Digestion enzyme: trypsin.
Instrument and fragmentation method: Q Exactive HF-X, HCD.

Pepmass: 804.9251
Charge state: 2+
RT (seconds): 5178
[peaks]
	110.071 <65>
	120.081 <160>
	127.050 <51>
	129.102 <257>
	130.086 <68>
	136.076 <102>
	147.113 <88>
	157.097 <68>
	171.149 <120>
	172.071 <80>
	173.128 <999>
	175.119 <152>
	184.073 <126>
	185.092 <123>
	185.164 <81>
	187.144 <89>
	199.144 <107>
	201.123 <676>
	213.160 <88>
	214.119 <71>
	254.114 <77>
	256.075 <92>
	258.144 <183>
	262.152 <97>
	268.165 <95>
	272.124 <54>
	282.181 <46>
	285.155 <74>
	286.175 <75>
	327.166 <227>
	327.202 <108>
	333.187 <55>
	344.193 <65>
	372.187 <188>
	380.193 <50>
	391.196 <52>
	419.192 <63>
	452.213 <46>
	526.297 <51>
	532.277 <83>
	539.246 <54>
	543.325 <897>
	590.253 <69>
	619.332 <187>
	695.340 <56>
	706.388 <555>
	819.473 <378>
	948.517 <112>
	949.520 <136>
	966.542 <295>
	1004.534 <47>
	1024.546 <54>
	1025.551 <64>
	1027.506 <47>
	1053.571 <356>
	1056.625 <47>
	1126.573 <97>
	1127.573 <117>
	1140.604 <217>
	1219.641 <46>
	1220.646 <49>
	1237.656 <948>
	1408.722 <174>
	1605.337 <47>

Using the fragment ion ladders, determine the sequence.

With m/z 804.9251 and charge 2+, the precursor has a neutral mass of 1607.836 Da.

Starting from water plus a proton (19.018), the y series reads from the C-terminus:
y1 175.119: +156.101 = R
y2 262.152: +87.033 = S
y3 333.187: +71.035 = A
y5 543.325: +210.138 = possibly L/I + P (order not shown)
y6 706.388: +163.063 = Y
y7 819.473: +113.085 = L/I
y8 966.542: +147.069 = F
y9 1053.571: +87.029 = S
y10 1140.604: +87.033 = S
y11 1237.656: +97.052 = P
y13 1408.722: +171.066 = possibly G + N (order not shown)
Step from the final y ion to the whole peptide (MH+): 200.12 = possibly L/I + S, or T + V (order not shown)

b-ion series, N-terminus onward, starting at 1.007 (a proton):
b2 201.123: +200.116 = possibly L/I + S, or T + V (order not shown)
b3 258.144: +57.021 = G
b4 372.187: +114.043 = N

Putting the steps together: {200.116}GNPSSFLY{210.138}ASR. This is not a full sequence. L stands for leucine or isoleucine, which have the same mass.

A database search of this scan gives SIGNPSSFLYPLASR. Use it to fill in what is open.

Gap 200.116 -> SI (200.116)
Gap 210.138 -> PL (210.137)
Calculated mass 1607.831 Da; observed 1607.836 Da.

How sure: very strong
Assigned peaks: {"imm(F)": 120.081, "imm(Y)": 136.076, "int. PS-CO": 157.097, "int. GN": 172.071, "a2": 173.128, "y1": 175.119, "int. PS": 185.092, "b2": 201.123, "int. PSS-H2O": 254.114, "b3": 258.144, "y2": 262.152, "int. PSS": 272.124, "int. PLA": 282.181, "int. IGN": 285.155, "y3": 333.187, "a4": 344.193, "b4": 372.187, "int. PSSF": 419.192, "b5-NH3": 452.213, "y5-NH3": 526.297, "int. PSSFL": 532.277, "b6-NH3": 539.246, "y5": 543.325, "y11++": 619.332, "int. PSSFLY": 695.340, "y6": 706.388, "y7": 819.473, "y8-NH3": 949.520, "y8": 966.542, "y9": 1053.571, "y10": 1140.604, "y11-H2O": 1219.641, "y11-H2O isotope": 1220.646, "y11": 1237.656, "y13": 1408.722}